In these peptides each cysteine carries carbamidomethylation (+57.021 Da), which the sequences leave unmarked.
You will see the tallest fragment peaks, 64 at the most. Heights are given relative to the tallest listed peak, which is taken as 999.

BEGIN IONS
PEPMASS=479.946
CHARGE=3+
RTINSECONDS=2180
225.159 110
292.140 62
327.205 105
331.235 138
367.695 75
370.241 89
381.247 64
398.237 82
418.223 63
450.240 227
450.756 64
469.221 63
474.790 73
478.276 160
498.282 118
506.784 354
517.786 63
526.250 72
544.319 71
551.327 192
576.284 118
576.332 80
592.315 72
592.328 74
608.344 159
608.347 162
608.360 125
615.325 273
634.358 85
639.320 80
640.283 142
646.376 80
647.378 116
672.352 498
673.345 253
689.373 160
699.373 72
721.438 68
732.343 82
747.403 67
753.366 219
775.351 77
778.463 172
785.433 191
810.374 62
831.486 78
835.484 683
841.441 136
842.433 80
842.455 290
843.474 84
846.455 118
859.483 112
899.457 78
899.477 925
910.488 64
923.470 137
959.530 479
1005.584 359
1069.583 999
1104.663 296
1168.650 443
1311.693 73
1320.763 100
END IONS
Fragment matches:
327.205 internal-AVVG
331.235 y3
450.240 y9^2
469.221 internal-HM(+15.99)AI
478.276 y4
506.784 y10^2
551.327 y5-CH4SO
608.347 y6-CH4SO
615.325 y5
634.358 y13^2
672.352 y6
721.438 y7-CH4SO
785.433 y7
835.484 y9-CH4SO
842.455 y8
899.477 y9
1005.584 y11-CH4SO
1069.583 y11
1168.650 y12
Match: VAVVGLGGLGHM(+15.99)AIK
ID confidence: 99%
Modifications: oxidation on M12; Calculated mass: 1436.8174 Da; Explained intensity: 55%; Cleavages seen: 11 of 14; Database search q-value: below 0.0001; Precursor neutral mass: 1436.816 Da

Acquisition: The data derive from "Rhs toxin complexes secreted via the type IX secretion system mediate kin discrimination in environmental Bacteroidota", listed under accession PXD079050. In terms of species, the sample is from Chryseobacterium nematophagum. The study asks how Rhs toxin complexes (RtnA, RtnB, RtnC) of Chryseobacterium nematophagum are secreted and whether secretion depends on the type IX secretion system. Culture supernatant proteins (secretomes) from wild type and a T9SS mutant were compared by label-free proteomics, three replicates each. Digested with trypsin. The mass spectrometer was timsTOF HT.